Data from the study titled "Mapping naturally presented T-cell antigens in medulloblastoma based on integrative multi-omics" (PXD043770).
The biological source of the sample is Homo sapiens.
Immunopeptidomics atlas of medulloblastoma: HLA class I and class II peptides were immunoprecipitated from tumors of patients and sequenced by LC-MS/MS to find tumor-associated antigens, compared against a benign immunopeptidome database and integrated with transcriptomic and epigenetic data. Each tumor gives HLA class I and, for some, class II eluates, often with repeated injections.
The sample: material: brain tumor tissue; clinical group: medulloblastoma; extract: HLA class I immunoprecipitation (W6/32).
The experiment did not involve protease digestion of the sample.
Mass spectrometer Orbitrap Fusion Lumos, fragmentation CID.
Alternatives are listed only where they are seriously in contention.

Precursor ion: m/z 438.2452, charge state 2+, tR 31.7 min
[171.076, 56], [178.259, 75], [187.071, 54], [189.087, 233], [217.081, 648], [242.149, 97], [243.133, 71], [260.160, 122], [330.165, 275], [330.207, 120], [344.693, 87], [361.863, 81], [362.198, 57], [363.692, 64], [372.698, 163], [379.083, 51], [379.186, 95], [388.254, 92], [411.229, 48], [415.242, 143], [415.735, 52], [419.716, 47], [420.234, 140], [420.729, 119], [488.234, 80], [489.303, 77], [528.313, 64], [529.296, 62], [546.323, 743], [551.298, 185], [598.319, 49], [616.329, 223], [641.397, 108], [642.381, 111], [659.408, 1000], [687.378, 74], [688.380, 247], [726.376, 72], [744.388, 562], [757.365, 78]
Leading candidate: SEIGTKQI
ID confidence: very high, 99%
Bond coverage: 6 of 7; Source protein: DNA-dependent protein kinase catalytic subunit (PRKDC, P78527); Observed mass: 874.476 Da; Order not shown by the fragments: S1-E2
Fragment assignments:
y2: 260.16
y3: 388.25
y4: 489.30
y5: 546.32
y6: 659.41
y6^2: 330.21
b2: 217.08
b3: 330.17
b5: 488.23
b6: 616.33
b7: 744.39
b7^2: 372.70
y2-H2O: 242.15
y2-NH3: 243.13
y5-H2O: 528.31
y5-NH3: 529.30
y6-H2O: 641.40
y6-NH3: 642.38
b6-H2O: 598.32
b7-H2O: 726.38
b7-H2O^2: 363.69
a2: 189.09